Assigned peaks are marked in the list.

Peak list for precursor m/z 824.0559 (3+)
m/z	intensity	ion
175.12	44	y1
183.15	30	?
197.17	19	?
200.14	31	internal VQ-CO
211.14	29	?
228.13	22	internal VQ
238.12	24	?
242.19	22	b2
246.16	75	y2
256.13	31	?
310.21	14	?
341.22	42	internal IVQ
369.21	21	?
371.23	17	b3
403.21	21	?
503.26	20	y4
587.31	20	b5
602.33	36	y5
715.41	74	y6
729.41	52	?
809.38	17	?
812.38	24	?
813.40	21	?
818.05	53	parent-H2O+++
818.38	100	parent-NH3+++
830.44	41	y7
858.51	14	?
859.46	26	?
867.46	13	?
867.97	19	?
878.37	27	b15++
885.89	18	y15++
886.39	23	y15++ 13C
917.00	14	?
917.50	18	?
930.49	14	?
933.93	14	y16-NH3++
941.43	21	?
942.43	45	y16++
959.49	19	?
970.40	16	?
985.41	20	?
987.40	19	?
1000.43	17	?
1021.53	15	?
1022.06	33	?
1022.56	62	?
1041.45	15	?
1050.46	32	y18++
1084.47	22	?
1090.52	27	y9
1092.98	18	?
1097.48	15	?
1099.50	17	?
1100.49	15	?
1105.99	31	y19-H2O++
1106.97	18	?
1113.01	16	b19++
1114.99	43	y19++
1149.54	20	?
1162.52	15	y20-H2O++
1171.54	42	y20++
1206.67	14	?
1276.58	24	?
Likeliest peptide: KLETDISQIQGEMEDIVQEAR with a potassium ion in place of a proton (+37.956 Da); the site is not settled, 90%

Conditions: Organism of origin: Mus musculus. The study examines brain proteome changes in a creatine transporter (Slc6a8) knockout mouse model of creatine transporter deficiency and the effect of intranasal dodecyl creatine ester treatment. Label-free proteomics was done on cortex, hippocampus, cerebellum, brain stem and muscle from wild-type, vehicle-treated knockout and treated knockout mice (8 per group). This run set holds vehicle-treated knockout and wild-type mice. Proteins were proteolysed with trypsin. The fragmentation method was HCD, and the measurements were made on Q Exactive HF.